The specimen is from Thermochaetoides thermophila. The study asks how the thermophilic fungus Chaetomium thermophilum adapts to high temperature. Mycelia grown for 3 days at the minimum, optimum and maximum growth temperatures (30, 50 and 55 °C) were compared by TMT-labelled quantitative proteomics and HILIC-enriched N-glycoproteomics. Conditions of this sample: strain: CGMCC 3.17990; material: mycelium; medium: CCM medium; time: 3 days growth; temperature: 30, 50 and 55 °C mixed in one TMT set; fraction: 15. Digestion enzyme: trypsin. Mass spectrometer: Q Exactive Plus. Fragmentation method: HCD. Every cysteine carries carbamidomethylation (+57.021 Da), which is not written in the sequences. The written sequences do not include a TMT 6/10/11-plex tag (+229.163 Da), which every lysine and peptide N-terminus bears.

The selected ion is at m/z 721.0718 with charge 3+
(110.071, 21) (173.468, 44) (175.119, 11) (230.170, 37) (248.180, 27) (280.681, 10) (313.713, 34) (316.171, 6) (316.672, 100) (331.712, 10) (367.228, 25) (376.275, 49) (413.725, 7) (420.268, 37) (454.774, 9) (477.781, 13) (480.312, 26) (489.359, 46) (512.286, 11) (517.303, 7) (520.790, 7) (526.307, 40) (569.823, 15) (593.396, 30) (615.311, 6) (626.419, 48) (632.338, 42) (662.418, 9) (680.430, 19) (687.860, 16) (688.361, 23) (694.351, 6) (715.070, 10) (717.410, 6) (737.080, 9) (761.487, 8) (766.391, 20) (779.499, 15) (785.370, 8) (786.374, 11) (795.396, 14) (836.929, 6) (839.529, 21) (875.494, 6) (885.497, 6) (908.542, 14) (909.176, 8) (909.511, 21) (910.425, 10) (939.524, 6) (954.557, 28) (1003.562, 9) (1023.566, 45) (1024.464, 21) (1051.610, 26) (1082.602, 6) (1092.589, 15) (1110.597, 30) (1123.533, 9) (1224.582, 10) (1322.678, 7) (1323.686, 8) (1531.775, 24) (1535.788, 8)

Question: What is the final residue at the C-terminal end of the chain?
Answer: Lysine (K)

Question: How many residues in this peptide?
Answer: It contains 16 residues.

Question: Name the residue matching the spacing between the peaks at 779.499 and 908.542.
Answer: The gap amounts to 129.043; the matching residue is glutamate (E) at residue mass 129.043.

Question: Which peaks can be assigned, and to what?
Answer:
- 110.07: Imm-H
- 230.17: tag ion
- 313.71: y3++
- 331.71: b4-H2O++
- 367.23: b1
- 376.28: y1
- 420.27: y6++
- 454.77: b6++
- 477.78: y7++
- 480.31: b2
- 489.36: y2
- 512.29: b7++
- 526.31: y8++
- 569.82: y9++
- 593.40: b3
- 626.42: y3
- 662.42: b4-H2O
- 680.43: b4
- 715.07: precursor-H2O+++
- 761.49: b5-H2O
- 779.50: b5
- 836.93: b14++
- 839.53: y6
- 908.54: b6
- 954.56: y7
- 1023.57: b7
- 1051.61: y8
- 1082.60: a8
- 1092.59: b8-H2O
- 1110.60: b8
- 1322.68: b10
- 1323.69: b10 isotope
- 1535.79: b13

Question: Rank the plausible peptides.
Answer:
- HILSVEDSPN[Deamidated]GGVHLK (confidence 0.99)

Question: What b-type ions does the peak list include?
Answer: b1, b2, b3, b4, b5, b6, b7, b8, b10, b13 and b14.

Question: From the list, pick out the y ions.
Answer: y1, y2, y3, y6, y7, y8 and y9.

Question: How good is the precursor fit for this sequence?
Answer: The calculated m/z equals 721.0721; accordingly, the error equals -0.4 ppm.